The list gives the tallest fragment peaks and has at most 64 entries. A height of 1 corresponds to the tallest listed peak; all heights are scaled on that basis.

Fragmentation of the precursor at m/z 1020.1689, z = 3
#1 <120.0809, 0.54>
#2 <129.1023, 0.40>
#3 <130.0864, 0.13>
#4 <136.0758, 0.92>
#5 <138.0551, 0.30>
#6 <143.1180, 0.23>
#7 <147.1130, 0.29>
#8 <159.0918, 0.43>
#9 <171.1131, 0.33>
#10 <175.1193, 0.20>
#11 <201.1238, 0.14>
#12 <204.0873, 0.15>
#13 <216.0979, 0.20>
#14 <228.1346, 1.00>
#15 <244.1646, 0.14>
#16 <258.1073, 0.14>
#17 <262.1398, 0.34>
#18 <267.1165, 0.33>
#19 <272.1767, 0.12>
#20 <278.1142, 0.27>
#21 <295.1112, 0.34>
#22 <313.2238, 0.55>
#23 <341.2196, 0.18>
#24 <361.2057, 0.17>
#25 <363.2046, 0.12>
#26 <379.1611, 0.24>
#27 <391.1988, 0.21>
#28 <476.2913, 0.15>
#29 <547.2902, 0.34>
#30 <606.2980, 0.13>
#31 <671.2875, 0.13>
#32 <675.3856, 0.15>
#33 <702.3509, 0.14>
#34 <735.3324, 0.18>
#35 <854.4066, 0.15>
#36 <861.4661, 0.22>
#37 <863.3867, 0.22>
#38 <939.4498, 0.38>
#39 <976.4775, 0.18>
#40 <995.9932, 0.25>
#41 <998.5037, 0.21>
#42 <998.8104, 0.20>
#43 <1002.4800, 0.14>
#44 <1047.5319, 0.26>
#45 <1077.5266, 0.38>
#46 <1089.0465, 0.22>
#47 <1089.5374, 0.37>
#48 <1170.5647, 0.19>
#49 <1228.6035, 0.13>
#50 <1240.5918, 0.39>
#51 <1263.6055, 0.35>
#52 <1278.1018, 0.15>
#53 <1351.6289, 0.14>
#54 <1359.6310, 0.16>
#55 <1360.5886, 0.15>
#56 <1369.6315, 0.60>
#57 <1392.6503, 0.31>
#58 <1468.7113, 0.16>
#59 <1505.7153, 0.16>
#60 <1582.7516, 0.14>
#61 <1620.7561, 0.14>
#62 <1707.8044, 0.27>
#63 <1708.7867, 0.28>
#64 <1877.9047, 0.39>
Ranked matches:
1. IGGLYTNYWIGLSDIESEGEWKWVDK: 0.99
PTMs: none
Molecular formula: C143H204N32O43
Explained intensity: 61%
Bond coverage: 20 of 25
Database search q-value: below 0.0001
From protein: C-type lectin domain-containing protein (LOC127366840, A0A8C4DX03)
Protein positions: 130-155
Precursor neutral mass: 3057.485 Da
Annotated peaks:
129.1023 y1-H2O
130.0864 y1-NH3
136.0758 imm. Y
143.1180 a2
147.1130 y1
159.0918 imm. W
171.1131 b2
201.1238 internal LS
216.0979 internal TN
228.1346 b3
262.1398 y2
278.1142 internal NY
313.2238 a4
341.2196 b4
361.2057 y3
379.1611 internal YTN
391.1988 internal GGLY
547.2902 y4
675.3856 y5
702.3509 b7-NH3
854.4066 y14^2+
861.4661 y6
939.4498 y16^2+
995.9932 y17^2+
1047.5319 y8
1089.0465 y18^2+
1170.5647 y19^2+
1263.6055 y10
1278.1018 y21^2+
1359.6310 y22^2+
1392.6503 y11
1505.7153 y12
1620.7561 y13
1707.8044 y14
1877.9047 y16
Probable second peptide in the scan: MYYNVEYTIQETTC[Carbamidomethyl]PK (2+), giving y2 244.1646, b2 295.1112, b5 671.2875, y6 735.3324, y8 976.4775, y9 1077.5266, y10 1240.5918, y11 1369.6315, y13 1582.7516

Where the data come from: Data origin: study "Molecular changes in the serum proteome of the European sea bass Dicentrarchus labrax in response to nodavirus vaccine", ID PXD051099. Sampled organism(s): Dicentrarchus labrax. The proteins underwent trypsin digestion. Source instrument: Orbitrap Exploris 480.